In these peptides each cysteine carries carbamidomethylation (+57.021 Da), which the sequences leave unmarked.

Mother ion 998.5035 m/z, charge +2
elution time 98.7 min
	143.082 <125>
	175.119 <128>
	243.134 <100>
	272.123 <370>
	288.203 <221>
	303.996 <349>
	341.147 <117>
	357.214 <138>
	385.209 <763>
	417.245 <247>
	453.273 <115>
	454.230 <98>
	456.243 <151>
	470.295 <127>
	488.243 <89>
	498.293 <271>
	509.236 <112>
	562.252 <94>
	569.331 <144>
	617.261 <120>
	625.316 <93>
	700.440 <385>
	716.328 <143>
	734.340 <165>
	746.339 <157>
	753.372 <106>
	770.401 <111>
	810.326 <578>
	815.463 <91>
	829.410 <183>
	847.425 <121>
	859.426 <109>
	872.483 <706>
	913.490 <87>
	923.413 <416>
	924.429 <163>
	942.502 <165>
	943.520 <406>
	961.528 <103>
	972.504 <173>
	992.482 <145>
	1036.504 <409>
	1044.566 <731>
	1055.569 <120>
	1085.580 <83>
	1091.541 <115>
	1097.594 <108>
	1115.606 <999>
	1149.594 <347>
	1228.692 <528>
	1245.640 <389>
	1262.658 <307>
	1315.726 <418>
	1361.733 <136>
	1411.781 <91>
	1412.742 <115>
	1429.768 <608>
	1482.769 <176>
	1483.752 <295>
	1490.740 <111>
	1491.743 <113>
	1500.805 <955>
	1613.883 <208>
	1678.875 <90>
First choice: TASDLM[Oxidation]VLLLLGDESM[Oxidation]QK, 0.90
Modifications: oxidation on M6 and oxidation on M16
Molecular formula: C84H146N20O31S2
Calculated monoisotopic mass: 1994.9904 Da
Error: +1.0 ppm
Share of listed intensity explained: 27%
Cleavages seen: 8 of 17
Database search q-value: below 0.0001
From protein: Rap1 GTPase-GDP dissociation stimulator 1 (RAP1GDS1, Q04173)
Position in protein: 292-309
Neutral mass: 1994.992 Da
Residues the ladder does not order: T1-L5, G12-E14, S15-K18
Ion assignments: b5 = 488.243 | y4 = 509.236 | b6-H2O = 617.261 | b7-H2O = 716.328 | b7 = 734.340 | y7 = 810.326 | b8-H2O = 829.410 | b8 = 847.425 | y8 = 923.413 | b9-H2O = 942.502 | y9-CH4SO = 972.504 | y9 = 1036.504 | b10-H2O = 1055.569 | y10-CH4SO = 1085.580 | y10 = 1149.594 | y11-NH3 = 1245.640 | y11 = 1262.658 | y12 = 1361.733 | y13-H2O = 1490.740 | y13-NH3 = 1491.743

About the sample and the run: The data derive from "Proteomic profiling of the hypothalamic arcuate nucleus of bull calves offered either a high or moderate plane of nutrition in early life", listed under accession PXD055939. The material is from Bos taurus. The proteins had been digested by trypsin. Instrument: Q Exactive HF; fragmentation: HCD.